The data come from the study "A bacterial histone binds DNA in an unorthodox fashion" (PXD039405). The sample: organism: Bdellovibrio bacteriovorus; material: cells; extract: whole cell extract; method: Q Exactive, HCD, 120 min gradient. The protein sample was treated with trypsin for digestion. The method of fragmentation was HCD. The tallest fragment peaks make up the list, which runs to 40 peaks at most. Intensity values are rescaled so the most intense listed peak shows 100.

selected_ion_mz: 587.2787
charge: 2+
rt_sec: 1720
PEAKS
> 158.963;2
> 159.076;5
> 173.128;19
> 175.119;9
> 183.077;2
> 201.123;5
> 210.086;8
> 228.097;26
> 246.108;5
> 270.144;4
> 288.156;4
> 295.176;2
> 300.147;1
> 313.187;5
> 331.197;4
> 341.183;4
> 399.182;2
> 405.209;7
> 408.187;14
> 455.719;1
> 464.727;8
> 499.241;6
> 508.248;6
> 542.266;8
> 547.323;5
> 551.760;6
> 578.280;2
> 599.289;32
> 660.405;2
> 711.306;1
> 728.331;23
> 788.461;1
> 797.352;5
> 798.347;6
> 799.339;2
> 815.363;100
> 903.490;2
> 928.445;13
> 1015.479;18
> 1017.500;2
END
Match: ASSISEGHTER, 0.99
Elemental formula: C46H76N16O20 | Calculated mass: 1172.5422 Da | Error: +0.6 ppm | Backbone bonds with an ion: 9 of 10 | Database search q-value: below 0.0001 | Protein: Right handed beta helix domain-containing protein (Bd1141, Q6MNU3) | Residues: 158-168 | Protein's organism: Bdellovibrio bacteriovorus | Measured neutral mass: 1172.543 Da
Peak labels:
159.076 b2
173.128 internal SI-CO
175.119 y1
201.123 internal SI
228.097 b3-H2O
246.108 b3
270.144 internal SSI-H2O
288.156 internal SSI
300.147 y5²⁺
341.183 b4-H2O
399.182 y7-H2O²⁺
405.209 y3
408.187 y7²⁺
455.719 y8-H2O²⁺
464.727 y8²⁺
499.241 y9-H2O²⁺
508.248 y9²⁺
542.266 y4
551.760 y10²⁺
599.289 y5
711.306 y6-NH3
728.331 y6
797.352 y7-H2O
815.363 y7
928.445 y8
1015.479 y9